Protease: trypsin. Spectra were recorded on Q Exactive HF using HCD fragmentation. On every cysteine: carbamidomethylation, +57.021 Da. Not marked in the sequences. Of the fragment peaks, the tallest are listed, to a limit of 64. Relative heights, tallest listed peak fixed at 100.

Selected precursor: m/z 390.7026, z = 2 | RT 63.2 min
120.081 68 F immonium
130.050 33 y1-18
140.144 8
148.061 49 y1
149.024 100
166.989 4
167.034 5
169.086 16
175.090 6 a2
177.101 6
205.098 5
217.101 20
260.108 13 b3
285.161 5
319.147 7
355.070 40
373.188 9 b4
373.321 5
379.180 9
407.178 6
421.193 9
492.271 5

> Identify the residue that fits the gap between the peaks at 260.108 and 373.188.
Measured gap 113.080 versus residue mass 113.084: a match to leucine or isoleucine (L/I).

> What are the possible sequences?
MAGILFE
How sure: 0.90